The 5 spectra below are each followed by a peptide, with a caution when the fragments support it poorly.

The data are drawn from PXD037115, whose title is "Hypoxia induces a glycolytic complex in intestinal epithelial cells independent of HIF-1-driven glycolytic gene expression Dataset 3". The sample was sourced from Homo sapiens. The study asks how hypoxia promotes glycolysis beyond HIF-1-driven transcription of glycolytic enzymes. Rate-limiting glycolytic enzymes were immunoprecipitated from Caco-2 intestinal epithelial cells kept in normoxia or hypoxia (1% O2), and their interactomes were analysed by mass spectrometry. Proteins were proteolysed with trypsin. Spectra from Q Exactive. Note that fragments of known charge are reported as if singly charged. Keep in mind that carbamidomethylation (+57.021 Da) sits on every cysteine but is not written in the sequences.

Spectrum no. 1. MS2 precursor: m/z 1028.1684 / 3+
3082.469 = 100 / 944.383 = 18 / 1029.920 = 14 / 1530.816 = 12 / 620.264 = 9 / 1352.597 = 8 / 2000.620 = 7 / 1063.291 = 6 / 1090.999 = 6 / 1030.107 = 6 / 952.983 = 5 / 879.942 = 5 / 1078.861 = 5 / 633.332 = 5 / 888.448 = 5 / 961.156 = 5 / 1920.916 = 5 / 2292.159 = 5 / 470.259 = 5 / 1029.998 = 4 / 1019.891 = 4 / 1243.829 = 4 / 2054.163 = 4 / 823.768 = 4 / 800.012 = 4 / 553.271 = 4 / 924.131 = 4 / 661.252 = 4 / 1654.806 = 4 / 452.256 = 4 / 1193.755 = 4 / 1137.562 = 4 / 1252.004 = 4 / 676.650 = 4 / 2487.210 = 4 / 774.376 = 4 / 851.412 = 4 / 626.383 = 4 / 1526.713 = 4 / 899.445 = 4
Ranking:
1) SNFAEALAAHKYLLVEFYAPWCGHCK (0.60)
Ion assignments: y5 661.252 | y7 944.383 | b6 620.264 | b17++ 952.983 | prec 3082.469

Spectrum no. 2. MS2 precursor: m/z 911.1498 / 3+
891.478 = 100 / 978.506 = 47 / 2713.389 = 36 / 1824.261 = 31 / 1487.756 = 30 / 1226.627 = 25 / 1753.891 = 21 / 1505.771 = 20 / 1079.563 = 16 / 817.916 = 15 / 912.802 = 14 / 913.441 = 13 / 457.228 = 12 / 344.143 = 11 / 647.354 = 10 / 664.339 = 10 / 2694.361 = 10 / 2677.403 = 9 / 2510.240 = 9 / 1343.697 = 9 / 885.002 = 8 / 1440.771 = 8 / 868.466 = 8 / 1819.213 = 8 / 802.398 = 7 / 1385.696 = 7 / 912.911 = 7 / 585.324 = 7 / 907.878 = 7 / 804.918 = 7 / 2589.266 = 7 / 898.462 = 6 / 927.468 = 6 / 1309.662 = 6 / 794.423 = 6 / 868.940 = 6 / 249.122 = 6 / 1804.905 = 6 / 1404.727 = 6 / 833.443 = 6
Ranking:
1) EVDIYTVKVEDLTFTSPFCLQVK (0.90)
Ion assignments: y5 647.354 | y6 794.423 | y7 891.478 | y8 978.506 | y9 1079.563 | y10 1226.627 | y11++ 664.339 | b3 344.143 | b4 457.228 | b12 1404.727 | b13 1505.771 | b15 1753.891 | y11-H2O 1309.662 | b7-H2O 802.398 | b13-H2O 1487.756 | b14-H2O++ 817.916 | b15-NH3++ 868.940 | int(TF) 249.122

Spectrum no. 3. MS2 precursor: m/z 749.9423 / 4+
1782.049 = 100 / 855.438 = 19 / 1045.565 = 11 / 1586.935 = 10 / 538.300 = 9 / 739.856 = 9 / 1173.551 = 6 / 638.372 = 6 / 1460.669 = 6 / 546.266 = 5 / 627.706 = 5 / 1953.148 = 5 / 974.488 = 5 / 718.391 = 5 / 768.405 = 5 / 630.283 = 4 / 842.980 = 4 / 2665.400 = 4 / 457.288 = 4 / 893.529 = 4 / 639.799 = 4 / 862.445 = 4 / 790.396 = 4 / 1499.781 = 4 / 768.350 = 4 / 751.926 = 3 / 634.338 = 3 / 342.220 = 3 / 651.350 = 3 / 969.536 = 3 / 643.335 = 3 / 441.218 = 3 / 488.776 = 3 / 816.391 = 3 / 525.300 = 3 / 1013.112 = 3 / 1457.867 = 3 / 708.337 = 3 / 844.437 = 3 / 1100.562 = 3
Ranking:
1) TIIGSFNGALAAVPVQDLGSTVIKEVLKR (0.60)
Ion assignments: y13 1457.867 | y16 1782.049 | y17+++ 627.706 | b8 790.396 | b11 1045.565

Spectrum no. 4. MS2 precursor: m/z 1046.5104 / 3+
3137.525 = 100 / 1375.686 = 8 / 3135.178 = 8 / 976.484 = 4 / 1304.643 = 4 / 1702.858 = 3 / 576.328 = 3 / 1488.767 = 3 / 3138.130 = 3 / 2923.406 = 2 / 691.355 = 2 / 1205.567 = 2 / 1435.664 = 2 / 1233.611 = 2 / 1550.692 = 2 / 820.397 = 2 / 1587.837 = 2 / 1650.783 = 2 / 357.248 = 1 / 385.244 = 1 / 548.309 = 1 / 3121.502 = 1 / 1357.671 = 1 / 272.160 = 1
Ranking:
1) TLGLYGKDQQEAALVDMVNDGVEDLRCK (0.99)
Ion assignments: y4 576.328 | y5 691.355 | y6 820.397 | y8 976.484 | y10 1205.567 | y12 1435.664 | y13 1550.692 | y26 2923.406 | b3 272.160 | b4 385.244 | b5 548.309 | b11 1233.611 | b12 1304.643 | b13 1375.686 | b14 1488.767 | b15 1587.837 | b16 1702.858 | b13-H2O 1357.671 | a4 357.248 | prec 3137.525

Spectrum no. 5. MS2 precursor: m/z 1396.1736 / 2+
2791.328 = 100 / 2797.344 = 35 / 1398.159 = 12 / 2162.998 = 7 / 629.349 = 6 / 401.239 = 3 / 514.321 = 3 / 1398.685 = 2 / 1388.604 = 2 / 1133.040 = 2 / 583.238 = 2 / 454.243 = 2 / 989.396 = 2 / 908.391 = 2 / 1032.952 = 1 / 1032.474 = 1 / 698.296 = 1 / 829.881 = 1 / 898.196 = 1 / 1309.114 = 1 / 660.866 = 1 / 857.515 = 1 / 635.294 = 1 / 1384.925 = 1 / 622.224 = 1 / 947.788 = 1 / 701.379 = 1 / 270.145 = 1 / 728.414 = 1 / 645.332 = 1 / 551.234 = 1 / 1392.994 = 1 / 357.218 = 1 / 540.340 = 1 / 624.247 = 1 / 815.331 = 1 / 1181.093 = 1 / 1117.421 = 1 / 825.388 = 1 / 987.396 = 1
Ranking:
1) SSILLDVKPWDDETDMAQLEACVR (0.60)
Ion assignments: y17++ 1032.474 | y18 2162.998 | b4 401.239 | b5 514.321 | b6 629.349 | b7 728.414 | b23++ 1309.114 | b3-H2O 270.145 | prec 2791.328